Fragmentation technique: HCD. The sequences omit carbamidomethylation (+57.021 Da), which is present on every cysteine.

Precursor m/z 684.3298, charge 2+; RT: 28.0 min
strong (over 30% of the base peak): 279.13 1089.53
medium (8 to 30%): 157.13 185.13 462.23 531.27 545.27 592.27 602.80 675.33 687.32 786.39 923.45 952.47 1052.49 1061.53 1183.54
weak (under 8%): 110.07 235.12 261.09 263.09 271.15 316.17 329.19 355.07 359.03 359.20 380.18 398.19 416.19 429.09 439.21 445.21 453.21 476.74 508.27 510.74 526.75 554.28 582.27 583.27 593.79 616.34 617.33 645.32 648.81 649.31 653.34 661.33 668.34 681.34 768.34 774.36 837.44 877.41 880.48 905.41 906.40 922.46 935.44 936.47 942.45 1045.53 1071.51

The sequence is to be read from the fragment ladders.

Precursor m/z 684.3298, charge 2+, neutral mass 1366.645 Da.

We read the y series from the C-terminus, starting from water plus a proton (19.018):
y2 279.13: +260.11 = possibly L/I + M(+15.99), or P + Y (order not shown)
y3 416.19: +137.06 = H
y5 687.32: +271.13 = possibly D + R (order not shown)
y6 786.39: +99.07 = V
y7 923.45: +137.06 = H
y8 1052.49: +129.04 = E
y9 1183.54: +131.05 = M
From: last y ion; to: whole peptide (MH+); difference: 184.11 = possibly A + L/I (order not shown)

The b ions, taken from the N-terminus, build up from a proton (1.007):
b2 185.13: +184.12 = possibly A + L/I (order not shown)
b3 316.17: +131.04 = M
b4 445.21: +129.04 = E
b5 582.27: +137.06 = H
b6 681.34: +99.07 = V
b7 837.44: +156.10 = R
b8 952.47: +115.03 = D
b9 1089.53: +137.06 = H
From: last b ion; to: whole peptide (MH+ - H2O); difference: 260.11 = possibly L/I + M(+15.99), or P + Y (order not shown)

Putting the steps together: [gap 184.12]MEHVRDH[gap 260.11]. This is not a full sequence.

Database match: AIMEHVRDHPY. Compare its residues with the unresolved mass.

The gap of 184.12 is AI, calculated 184.121.
The gap of 260.11 is PY, calculated 260.116.
The whole peptide comes to 1366.645 Da, against 1366.645 measured.

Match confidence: near certain
Annotated peaks: [(279.13, "y2"), (1089.53, "b9"), (952.47, "b8"), (545.27, "b9^2+"), (157.13, "a2"), (923.45, "y7"), (592.27, "y9^2+"), (1061.53, "a9"), (1183.54, "y9"), (675.33, "prec-H2O^2+"), (185.13, "b2"), (687.32, "y5"), (786.39, "y6"), (1052.49, "y8"), (462.23, "y7^2+"), (1071.51, "b9-H2O"), (582.27, "b5"), (593.79, "b10^2+"), (110.07, "immonium H"), (554.28, "a5"), (476.74, "b8^2+"), (416.19, "y3"), (681.34, "b6"), (526.75, "y8^2+"), (837.44, "b7"), (261.09, "ME internal"), (316.17, "b3"), (649.31, "y10^2+ 13C"), (235.12, "HP internal"), (648.81, "y10^2+"), (935.44, "b8-NH3"), (583.27, "y9-H2O^2+"), (508.27, "HVRD internal"), (445.21, "b4")]